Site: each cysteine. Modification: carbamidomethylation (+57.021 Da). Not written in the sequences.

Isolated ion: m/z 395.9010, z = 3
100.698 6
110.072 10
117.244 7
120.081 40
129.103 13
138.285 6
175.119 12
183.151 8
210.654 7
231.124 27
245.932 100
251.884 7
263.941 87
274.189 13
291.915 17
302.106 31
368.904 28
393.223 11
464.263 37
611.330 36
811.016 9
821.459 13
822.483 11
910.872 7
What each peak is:
175.119 y1
393.223 y3
464.263 y4
611.330 y5
821.459 y7
110.072 H immonium
120.081 F immonium
Best candidate: VKHPLFAAFR (secure, 99%)
Elemental formula: C58H88N16O11; Monoisotopic mass: 1184.6818 Da; Backbone bonds with an ion: 5 of 9; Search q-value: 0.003; Precursor neutral mass: 1184.681 Da

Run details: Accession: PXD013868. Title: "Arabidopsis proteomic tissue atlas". The sample was taken from Arabidopsis thaliana. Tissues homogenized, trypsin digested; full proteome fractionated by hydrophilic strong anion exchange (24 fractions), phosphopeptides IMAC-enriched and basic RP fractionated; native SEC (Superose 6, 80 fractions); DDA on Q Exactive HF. Sample details: strain: Columbia-0; genotype: wild type. Protease for the digest: trypsin. Which instrument and fragmentation? Q Exactive HF and HCD.